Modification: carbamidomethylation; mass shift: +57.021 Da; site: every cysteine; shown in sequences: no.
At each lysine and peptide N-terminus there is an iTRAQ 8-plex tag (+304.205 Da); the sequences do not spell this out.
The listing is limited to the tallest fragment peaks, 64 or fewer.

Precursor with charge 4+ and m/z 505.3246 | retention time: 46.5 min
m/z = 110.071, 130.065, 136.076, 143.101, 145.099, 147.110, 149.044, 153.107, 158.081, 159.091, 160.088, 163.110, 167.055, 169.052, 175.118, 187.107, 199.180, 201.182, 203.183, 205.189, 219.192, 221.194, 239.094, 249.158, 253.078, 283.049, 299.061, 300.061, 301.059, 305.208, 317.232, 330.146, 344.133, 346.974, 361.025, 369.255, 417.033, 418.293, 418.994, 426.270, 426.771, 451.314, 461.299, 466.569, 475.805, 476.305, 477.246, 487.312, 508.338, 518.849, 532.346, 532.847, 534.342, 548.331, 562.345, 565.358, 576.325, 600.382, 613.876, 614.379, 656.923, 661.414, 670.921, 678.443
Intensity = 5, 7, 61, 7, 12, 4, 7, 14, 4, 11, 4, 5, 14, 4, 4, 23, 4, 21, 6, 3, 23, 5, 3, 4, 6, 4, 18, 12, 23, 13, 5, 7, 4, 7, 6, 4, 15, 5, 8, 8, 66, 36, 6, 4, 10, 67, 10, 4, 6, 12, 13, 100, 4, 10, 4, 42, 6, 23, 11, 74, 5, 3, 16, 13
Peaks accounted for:
ion	m/z
y1 +K	451.31
y2 +N	565.36
y3 +L	678.44
y6^2 +LYL	534.34
b1^2 +K	369.26
b2^2 +D	426.77
b3^2 +V	476.31
b4^2 +L	532.85
b5^2 +Y	614.38
b6^2 +L	670.92
y2-17	548.33
y3-17	661.41
Y immonium	136.08
whole tag	305.21
Peptide: KDVLYLLNK
Reliability: almost certain
Error: -0.5 ppm; Intensity explained: 54%; Cleavage: one end was not made by the enzyme; Order not shown by the fragments: none

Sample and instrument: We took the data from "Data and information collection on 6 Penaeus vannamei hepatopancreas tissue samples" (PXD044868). Species sampled: Penaeus vannamei. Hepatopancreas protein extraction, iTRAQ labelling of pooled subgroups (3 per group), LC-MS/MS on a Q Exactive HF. Recorded for this sample: material: hepatopancreas; treatment: white spot syndrome virus infection; time: 12 h post infection. Proteins were digested with trypsin. Instrument | Q Exactive HF.